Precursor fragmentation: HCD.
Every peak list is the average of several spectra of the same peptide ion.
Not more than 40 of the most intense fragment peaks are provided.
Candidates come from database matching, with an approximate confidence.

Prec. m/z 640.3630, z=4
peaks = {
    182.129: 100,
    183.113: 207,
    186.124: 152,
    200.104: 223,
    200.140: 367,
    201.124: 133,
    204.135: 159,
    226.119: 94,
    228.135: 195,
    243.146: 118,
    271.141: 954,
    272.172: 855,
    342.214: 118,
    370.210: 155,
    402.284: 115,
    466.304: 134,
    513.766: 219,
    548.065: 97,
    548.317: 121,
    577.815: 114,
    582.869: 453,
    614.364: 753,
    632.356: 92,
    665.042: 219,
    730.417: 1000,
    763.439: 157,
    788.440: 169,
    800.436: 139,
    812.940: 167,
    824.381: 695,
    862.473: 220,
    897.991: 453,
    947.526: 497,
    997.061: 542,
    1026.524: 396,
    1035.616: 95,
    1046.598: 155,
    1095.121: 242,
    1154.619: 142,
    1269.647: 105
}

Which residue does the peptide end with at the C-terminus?
Residue: lysine (K).

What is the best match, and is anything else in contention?
1) AAQVPVVVAVNKIDKPEADPDRVK [confident]

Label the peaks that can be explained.
200.104 = int(AQ), 200.140 = int(QV-28), 228.135 = int(QV), 243.146 = a3, 271.141 = b3, 342.214 = a4, 370.210 = b4, 402.284 = y3, 466.304 = int(PVVVA), 513.766 = y9^2+, 548.317 = b6-18, 577.815 = y10^2+, 614.364 = y5, 665.042 = y18^3+, 730.417 = y20^3+, 763.439 = y21^3+, 800.436 = y7, 812.940 = y14^2+, 862.473 = y15^2+, 897.991 = y16^2+, 947.526 = y17^2+, 997.061 = y18^2+, 1026.524 = y9, 1046.598 = y19^2+, 1095.121 = y20^2+, 1154.619 = y10, 1269.647 = y11

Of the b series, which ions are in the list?
b3 and b4.

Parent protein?
Translation initiation factor IF-2 (infB, P0A705), residues 488 to 511.

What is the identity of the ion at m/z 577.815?
The ion y10^2+ gives the peak at m/z 577.815; it corresponds to the last 10 residues (KPEADPDRVK), charge 2+.

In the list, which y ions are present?
y3, y5, y7, y9, y10, y11, y14, y15, y16, y17, y18, y19, y20 and y21.